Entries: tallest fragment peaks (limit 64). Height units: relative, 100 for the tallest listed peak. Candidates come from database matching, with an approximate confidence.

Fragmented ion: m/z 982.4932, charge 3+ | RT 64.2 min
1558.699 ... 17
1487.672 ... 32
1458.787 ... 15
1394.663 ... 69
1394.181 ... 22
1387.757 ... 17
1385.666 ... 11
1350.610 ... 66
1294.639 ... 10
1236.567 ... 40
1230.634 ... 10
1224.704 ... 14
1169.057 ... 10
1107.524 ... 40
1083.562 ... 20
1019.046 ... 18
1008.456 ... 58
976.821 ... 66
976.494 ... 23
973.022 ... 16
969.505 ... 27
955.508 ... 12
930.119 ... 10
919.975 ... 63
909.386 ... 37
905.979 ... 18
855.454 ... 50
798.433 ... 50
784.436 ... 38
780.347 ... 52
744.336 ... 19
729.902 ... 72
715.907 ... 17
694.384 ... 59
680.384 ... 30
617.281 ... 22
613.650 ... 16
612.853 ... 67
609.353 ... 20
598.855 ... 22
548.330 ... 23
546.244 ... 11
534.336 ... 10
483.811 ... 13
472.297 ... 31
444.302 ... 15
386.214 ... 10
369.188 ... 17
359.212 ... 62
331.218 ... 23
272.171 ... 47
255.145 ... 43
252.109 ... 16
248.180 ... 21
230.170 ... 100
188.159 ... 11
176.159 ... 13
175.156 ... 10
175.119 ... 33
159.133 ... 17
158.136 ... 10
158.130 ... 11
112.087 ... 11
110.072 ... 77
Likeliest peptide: (tmt)-EIHK(tmt)EEYAHNEVVEYAC(cam)NPR, probability 0.99
Chemical formula: C123[13C]8H199N33[15N]2O40S
Neutral mass: 2944.458 Da
Stretches of unproven order: none
Annotated peaks:
1558.699 ... 17 [y13]
1487.672 ... 32 [y12]
1458.787 ... 15 [b8]
1394.663 ... 69 [n/a]
1394.181 ... 22 [n/a]
1387.757 ... 17 [b7]
1385.666 ... 11 [n/a]
1350.610 ... 66 [y11]
1294.639 ... 10 [n/a]
1236.567 ... 40 [y10]
1230.634 ... 10 [n/a]
1224.704 ... 14 [b6]
1169.057 ... 10 [y17 2+]
1107.524 ... 40 [y9]
1083.562 ... 20 [b14 2+]
1019.046 ... 18 [b13 2+]
1008.456 ... 58 [y8]
976.821 ... 66 [parent-NH3 3+]
976.494 ... 23 [parent-H2O 3+]
973.022 ... 16 [n/a]
969.505 ... 27 [b12 2+]
955.508 ... 12 [n/a]
930.119 ... 10 [n/a]
919.975 ... 63 [b11 2+]
909.386 ... 37 [y7]
905.979 ... 18 [n/a]
855.454 ... 50 [b10 2+]
798.433 ... 50 [b9 2+]
784.436 ... 38 [n/a]
780.347 ... 52 [y6]
744.336 ... 19 [y12 2+]
729.902 ... 72 [b8 2+]
715.907 ... 17 [n/a]
694.384 ... 59 [b7 2+]
680.384 ... 30 [n/a]
617.281 ... 22 [y5]
613.650 ... 16 [n/a]
612.853 ... 67 [b6 2+]
609.353 ... 20 [b3]
598.855 ... 22 [n/a]
548.330 ... 23 [b5 2+]
546.244 ... 11 [y4]
534.336 ... 10 [n/a]
483.811 ... 13 [b4 2+]
472.297 ... 31 [b2]
444.302 ... 15 [a2]
386.214 ... 10 [y3]
369.188 ... 17 [y3-NH3]
359.212 ... 62 [b1]
331.218 ... 23 [a1]
272.171 ... 47 [y2]
255.145 ... 43 [y2-NH3]
252.109 ... 16 [int(HN)]
248.180 ... 21 [n/a]
230.170 ... 100 [cleaved tag]
188.159 ... 11 [n/a]
176.159 ... 13 [n/a]
175.156 ... 10 [n/a]
175.119 ... 33 [y1]
159.133 ... 17 [n/a]
158.136 ... 10 [n/a]
158.130 ... 11 [n/a]
112.087 ... 11 [imm. R-NH3]
110.072 ... 77 [imm. H]

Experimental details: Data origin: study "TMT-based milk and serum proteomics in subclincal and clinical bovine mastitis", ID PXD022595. Species of origin: Bos taurus. Sample conditions: material: serum. The peptides come from proteins digested with trypsin. Instrument used: Q Exactive.